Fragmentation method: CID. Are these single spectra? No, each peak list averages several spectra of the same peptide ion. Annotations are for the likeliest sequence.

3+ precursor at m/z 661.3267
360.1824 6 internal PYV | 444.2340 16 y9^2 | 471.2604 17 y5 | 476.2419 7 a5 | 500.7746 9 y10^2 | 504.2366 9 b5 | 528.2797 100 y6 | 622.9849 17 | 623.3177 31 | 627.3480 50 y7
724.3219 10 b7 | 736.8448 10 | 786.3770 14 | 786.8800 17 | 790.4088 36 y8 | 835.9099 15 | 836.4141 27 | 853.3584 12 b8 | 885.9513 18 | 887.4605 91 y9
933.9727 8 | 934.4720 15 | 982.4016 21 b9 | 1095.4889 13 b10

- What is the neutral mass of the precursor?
  1980.958 Da, i.e. (m/z − 1.00728) × 3.

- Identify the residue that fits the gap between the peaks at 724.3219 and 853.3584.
  The spacing comes out at 129.0365. That corresponds to glutamate (E), residue mass 129.0426.

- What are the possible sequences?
  AVDAFGYEELPYVGGAAPR (0.99)

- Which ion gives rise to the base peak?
  m/z 528.2797: y6, the last 6 residues (GGAAPR), charge 1+.

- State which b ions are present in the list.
  b5, b7, b8, b9 and b10.

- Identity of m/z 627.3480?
  m/z 627.3480 is identified as y7, representing the last 7 residues (VGGAAPR), charge 1+.

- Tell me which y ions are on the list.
  y5, y6, y7, y8, y9 and y10.